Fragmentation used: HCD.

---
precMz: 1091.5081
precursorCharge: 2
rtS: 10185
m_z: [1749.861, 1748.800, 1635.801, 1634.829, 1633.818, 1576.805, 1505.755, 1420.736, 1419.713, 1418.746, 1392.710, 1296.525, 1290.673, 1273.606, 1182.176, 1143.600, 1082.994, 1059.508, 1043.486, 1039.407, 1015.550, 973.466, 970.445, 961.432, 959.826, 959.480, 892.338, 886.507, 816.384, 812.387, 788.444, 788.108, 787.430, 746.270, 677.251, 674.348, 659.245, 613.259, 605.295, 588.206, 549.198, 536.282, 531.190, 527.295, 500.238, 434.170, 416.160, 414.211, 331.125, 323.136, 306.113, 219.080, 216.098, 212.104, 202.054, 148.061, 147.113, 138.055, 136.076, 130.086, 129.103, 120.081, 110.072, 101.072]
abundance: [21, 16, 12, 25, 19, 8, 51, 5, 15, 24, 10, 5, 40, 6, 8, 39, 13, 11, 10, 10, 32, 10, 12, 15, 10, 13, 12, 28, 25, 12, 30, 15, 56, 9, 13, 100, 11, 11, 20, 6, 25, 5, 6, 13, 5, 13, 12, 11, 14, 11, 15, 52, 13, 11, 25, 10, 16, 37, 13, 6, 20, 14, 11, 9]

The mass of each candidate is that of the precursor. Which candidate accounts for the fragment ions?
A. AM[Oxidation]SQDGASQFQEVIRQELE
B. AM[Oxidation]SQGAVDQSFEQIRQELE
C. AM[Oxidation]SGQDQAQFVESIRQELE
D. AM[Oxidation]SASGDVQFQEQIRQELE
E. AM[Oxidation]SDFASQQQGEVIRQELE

AM[Oxidation]SQDGASQFQEVIRQELE, labeled A.

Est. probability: 99%
Fragment matches: 674.348 y5, 787.430 y6, 219.080 b2, 1505.755 y12, 1290.673 y10, 1143.600 y9, 1015.550 y8, 886.507 y7, 549.198 b5, 1634.829 y14 13C, 1418.746 y11, 1633.818 y14, 306.113 b3, 961.432 b17(2+), 120.081 immonium F, 331.125 int SQD, 1082.994 precursor-NH3(2+), 677.251 b7, 434.170 b4, 216.098 int SQ, 527.295 int IRQE, 892.338 b9, 416.160 b4-H2O, 414.211 int RQE, 659.245 b7-H2O, 1059.508 precursor-CH4SO(2+), 613.259 b7-CH4SO, 1039.407 b10, 973.466 y17-H2O(2+), 148.061 y1, 746.270 b8-H2O, 101.072 immonium Q, 1576.805 y13, 531.190 b5-H2O, 588.206 b6-H2O, 1296.525 b12, 500.238 y4-H2O